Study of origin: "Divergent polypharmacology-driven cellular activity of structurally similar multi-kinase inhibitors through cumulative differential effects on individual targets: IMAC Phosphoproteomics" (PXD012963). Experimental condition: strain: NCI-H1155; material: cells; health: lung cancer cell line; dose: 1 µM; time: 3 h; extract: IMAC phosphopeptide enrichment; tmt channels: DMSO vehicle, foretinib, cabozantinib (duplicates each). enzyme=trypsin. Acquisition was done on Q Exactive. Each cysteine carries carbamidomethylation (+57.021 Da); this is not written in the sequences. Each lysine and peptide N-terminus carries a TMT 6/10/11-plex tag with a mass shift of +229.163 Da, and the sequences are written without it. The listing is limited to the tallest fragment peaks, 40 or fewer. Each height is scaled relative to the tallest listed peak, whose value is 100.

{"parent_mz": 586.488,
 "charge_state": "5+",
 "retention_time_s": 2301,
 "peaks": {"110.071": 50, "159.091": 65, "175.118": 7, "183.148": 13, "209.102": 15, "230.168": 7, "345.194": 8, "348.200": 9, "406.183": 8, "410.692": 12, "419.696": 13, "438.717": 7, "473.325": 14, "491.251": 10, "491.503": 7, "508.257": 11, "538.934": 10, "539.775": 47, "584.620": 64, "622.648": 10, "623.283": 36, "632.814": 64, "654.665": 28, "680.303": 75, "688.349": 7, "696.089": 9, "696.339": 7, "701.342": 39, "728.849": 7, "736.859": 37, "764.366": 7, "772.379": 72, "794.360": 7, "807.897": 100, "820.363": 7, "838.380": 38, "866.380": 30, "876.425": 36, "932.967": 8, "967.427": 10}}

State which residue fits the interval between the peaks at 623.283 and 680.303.
Between the peaks lies a gap of 57.020, matching glycine (G), for which the residue mass is 57.021.

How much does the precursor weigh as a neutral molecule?
Evaluating 5 × (m/z − 1.00728) gives 2927.404 Da.

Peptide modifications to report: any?
No, none to report.

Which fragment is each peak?
y1 +R 175.118, y3 +AC 406.183, y7^2 539.775, y8^2 +W 632.814, y9^2 +H 701.342, y10^2 +A 736.859, y11^2 +A 772.379, y12^2 +A 807.897, y12^3 538.934, y13^2 +H 876.425, y13^3 584.620, y14^2 +L 932.967, y15^3 +P 654.665, y16^3 +T 688.349, b1 +D 345.194, b2 +Y 508.257, b3 +D 623.283, b4 +G 680.303, b5 +W 866.380, b6 +T 967.427, b11^2 728.849, b12^2 +A 764.366, int. HA 209.102, int. PLH 348.200, imm H 110.071, imm W 159.091, whole tag 230.168

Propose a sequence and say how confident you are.
DYDGWTPLHAAAHWGKEEACR [99%]

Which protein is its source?
Protein phosphatase 1 regulatory subunit 12A (PPP1R12A, O14974), residues 229 to 249.

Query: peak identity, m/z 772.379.
m/z 772.379 is labelled y11^2, which refers to the last 11 residues (AAHWGKEEACR), charge 2+.

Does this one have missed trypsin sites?
1: after K16.

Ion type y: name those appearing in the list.
y1, y3, y7, y8, y9, y10, y11, y12, y13, y14, y15 and y16.